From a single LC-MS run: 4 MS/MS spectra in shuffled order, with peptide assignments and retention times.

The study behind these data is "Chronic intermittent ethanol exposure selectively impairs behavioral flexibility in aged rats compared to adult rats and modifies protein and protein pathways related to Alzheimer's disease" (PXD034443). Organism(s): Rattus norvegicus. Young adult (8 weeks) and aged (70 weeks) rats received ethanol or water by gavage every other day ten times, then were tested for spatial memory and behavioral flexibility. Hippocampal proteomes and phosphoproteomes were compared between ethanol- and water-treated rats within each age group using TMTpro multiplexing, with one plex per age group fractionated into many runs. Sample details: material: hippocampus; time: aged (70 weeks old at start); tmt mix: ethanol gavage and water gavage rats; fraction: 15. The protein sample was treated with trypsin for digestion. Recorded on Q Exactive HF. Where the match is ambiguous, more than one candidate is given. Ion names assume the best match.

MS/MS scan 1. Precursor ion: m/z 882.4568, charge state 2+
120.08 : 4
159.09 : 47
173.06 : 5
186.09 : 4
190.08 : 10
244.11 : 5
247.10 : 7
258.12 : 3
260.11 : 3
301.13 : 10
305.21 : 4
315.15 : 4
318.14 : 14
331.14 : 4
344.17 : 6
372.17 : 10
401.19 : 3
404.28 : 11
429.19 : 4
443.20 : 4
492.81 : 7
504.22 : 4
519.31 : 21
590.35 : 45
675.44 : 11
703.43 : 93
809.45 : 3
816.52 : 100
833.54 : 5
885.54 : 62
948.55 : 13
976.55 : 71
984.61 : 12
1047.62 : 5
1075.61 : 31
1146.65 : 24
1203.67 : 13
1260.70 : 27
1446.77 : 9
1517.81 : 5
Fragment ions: 159.09 is imm(W), 173.06 is y2-NH3, 186.09 is int(AGG), 190.08 is y2, 244.11 is int(GW), 247.10 is y3, 258.12 is int(WA), 260.11 is int(C[+57.0215]V), 301.13 is int(GGW), 305.21 is whole tag, 315.15 is int(GWA), 318.14 is y4, 331.14 is int(C[+57.0215]VA), 372.17 is int(AGGW), 404.28 is b1, 504.22 is y5, 519.31 is b2, 590.35 is b3, 675.44 is a4, 703.43 is b4, 816.52 is b5, 948.55 is a6, 976.55 is b6, 1047.62 is a7, 1075.61 is b7, 1146.65 is b8, 1203.67 is b9, 1260.70 is b10, 1446.77 is b11, 1517.81 is b12
Peptide: [+304.2071]-VDAILC[+57.0215]VAGGWAGGN
Probability: 99%
Retention time: 102.7 min

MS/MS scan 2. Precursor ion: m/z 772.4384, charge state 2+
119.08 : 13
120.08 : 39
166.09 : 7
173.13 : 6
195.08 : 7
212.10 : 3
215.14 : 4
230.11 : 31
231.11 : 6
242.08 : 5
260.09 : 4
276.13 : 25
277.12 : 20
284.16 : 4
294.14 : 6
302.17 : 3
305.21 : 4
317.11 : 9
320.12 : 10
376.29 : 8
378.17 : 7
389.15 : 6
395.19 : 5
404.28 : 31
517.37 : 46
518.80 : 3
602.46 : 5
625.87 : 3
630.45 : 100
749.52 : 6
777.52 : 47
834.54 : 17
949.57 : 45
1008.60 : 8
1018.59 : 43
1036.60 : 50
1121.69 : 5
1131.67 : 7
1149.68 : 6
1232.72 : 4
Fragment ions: 120.08 is imm(F), 166.09 is y1, 212.10 is int(TQ-H2O), 215.14 is int(IT), 230.11 is int(TQ), 242.08 is int(GDS-H2O), 260.09 is int(GDS), 276.13 is y2-H2O, 277.12 is y2-NH3, 284.16 is int(SIT-H2O), 294.14 is y2, 302.17 is int(SIT), 305.21 is whole tag, 320.12 is int(FGD), 376.29 is a1, 378.17 is y3-NH3, 395.19 is y3, 404.28 is b1, 517.37 is b2, 602.46 is a3, 630.45 is b3, 749.52 is a4, 777.52 is b4, 834.54 is b5, 949.57 is b6, 1008.60 is a7, 1018.59 is b7-H2O, 1036.60 is b7, 1121.69 is a8, 1131.67 is b8-H2O, 1149.68 is b8, 1232.72 is b9-H2O
Peptide: [+304.2071]-VLLFGDSITQF
Probability: 99%
Retention time: 106.3 min

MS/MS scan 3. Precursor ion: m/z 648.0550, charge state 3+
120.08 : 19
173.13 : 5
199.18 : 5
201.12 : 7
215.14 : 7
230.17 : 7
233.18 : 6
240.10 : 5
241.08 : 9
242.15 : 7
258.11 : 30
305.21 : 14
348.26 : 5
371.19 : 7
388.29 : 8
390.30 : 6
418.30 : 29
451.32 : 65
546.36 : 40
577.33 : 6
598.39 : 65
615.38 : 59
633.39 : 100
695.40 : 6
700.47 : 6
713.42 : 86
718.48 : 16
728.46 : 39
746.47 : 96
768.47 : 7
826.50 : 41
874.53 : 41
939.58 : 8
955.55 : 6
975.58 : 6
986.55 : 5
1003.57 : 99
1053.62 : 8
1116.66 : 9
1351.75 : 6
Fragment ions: 120.08 is imm(F), 173.13 is int(SL-CO), 201.12 is int(SL), 240.10 is int(QE-H2O), 242.15 is int(LQ), 258.11 is int(QE), 305.21 is whole tag, 371.19 is int(LQE), 390.30 is a1, 418.30 is b1, 451.32 is y1, 546.36 is b2, 598.39 is y2, 615.38 is b3-H2O, 633.39 is b3, 695.40 is y3-H2O, 713.42 is y3, 718.48 is a4, 728.46 is b4-H2O, 746.47 is b4, 826.50 is y4, 874.53 is b5, 939.58 is y5, 975.58 is a6, 986.55 is b6-NH3, 1003.57 is b6, 1116.66 is b7
Peptide: [+304.2071]-IQSLQELLDFK[+304.2071]
Probability: 99%
Retention time: 100.1 min

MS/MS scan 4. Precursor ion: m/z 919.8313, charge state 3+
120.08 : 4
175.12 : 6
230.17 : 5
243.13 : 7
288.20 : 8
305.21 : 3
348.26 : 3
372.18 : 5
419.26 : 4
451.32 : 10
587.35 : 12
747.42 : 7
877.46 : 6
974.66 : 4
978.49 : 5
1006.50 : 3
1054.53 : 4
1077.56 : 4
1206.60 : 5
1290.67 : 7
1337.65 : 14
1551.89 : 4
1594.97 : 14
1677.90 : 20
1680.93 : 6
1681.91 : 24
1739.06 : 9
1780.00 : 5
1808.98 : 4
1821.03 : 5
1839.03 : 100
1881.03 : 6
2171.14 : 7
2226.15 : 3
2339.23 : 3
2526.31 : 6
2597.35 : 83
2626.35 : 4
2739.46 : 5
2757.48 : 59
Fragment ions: 120.08 is imm(F), 175.12 is y1, 288.20 is y2, 305.21 is whole tag, 419.26 is b1, 587.35 is y5, 877.46 is b5, 978.49 is y8, 1006.50 is b6, 1054.53 is y15-NH3²⁺, 1077.56 is y9, 1206.60 is y10, 1551.89 is b8, 1680.93 is b9, 1780.00 is b10, 1881.03 is y13, 2171.14 is b13, 2226.15 is y16, 2339.23 is y17, 2757.48 is p
Peptide: [+304.2071]-NITEDELK[+304.2071]EVFEDAVEIR
Probability: 99%
Retention time: 96.4 min